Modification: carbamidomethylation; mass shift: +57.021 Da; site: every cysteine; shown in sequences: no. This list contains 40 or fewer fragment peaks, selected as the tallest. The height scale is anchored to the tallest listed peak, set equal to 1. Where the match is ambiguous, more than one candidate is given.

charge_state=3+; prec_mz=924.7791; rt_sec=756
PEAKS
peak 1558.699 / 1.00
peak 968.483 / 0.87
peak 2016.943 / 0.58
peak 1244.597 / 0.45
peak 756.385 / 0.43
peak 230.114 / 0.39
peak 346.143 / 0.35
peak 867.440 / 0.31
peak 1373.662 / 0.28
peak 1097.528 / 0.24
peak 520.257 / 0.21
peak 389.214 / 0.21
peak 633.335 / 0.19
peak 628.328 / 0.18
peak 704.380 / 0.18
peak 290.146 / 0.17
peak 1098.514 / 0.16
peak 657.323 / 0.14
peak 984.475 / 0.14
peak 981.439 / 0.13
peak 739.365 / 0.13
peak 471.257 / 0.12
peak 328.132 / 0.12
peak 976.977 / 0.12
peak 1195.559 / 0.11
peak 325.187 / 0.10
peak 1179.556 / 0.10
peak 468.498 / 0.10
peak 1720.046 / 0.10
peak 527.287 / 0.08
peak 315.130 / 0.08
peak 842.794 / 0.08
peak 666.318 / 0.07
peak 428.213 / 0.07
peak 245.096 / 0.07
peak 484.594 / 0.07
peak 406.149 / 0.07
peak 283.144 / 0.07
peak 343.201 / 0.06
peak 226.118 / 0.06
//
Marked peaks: y2 +DR 290.146, y3 +V 389.214, y4 +M 520.257, y5 +L 633.335, y6 +A 704.380, y7 +Y 867.440, y8 +T 968.483, y9 +E 1097.528, y10 +F 1244.597, y11 +E 1373.662, y13 +GQ 1558.699, y17 2016.943, b2 +TQ 230.114, b3 +L 343.201, b4 +Q 471.257, b6 +DA 657.323, b7 +V 756.385, b3-H2O 325.187, b7-NH3 739.365, internal-PM(+15.99) 245.096, internal-QDA 315.130, internal-PM(+15.99)T-H2O 328.132, internal-PM(+15.99)T 346.143, internal-LQDA 428.213
Peptide: TQLQDAVPM(+15.99)TLGQEFETYALMVDR (99%)
Modifications: oxidation on M9
Chemical formula: C120H190N30O41S2
Bonds covered: 16 of 23
Source protein: Aspartate ammonia-lyase (aspA, P56149)
Position in protein: 185-208
Neutral mass: 2771.315 Da
Order taken from the database: T1-Q2, D5-A6, P8-L11, G12-Q13, D23-R24

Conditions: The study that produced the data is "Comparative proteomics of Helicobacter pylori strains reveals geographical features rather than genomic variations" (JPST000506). The peptides come from proteins digested with trypsin.